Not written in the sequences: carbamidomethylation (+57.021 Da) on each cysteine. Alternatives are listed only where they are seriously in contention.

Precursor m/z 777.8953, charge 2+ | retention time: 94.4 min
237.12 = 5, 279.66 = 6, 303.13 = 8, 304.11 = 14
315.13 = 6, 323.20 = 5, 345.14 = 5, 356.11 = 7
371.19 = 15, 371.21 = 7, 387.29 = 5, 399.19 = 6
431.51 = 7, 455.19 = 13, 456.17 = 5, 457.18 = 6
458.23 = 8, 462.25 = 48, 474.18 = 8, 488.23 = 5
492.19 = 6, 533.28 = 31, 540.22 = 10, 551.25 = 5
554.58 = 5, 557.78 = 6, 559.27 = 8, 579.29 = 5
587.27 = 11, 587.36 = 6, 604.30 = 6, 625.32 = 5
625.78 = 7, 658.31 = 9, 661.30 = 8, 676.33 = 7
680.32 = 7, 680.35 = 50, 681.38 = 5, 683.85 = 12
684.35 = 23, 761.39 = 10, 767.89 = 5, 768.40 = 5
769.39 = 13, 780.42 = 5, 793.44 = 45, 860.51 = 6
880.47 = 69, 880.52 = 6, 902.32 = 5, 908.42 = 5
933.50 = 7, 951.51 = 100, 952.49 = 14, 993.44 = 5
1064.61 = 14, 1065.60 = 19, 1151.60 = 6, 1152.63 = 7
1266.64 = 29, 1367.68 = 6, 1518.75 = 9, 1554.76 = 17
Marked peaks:
y_8+	951.51
y_7+	880.47
y_5+	680.35
y_3+	462.25
y_6+	793.44
y_4+	533.28
parent-NH3++	769.39
b_6-NH3+	587.27
b_7-NH3+	658.31
b_5-NH3+	474.18
y_8-H2O+	933.50
b_6+	604.30
Candidate sequences:
1. TSTNSIASIFAWTR (99%)
Monoisotopic mass: 1553.7838 Da | Backbone bonds with an ion: 6 of 13 | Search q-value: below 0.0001 | Species: Schizosaccharomyces pombe | Measured neutral mass: 1553.776 Da | Order not shown by the fragments: T1-I6, W12-R14

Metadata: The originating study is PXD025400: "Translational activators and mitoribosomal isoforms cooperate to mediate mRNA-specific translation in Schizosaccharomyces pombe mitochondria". Sample: Schizosaccharomyces pombe 927. Experimental condition: material: mitochondria; extract: anti-cMyc immunoprecipitate. The enzyme used for digestion was trypsin. Instrument of acquisition: timsTOF Pro.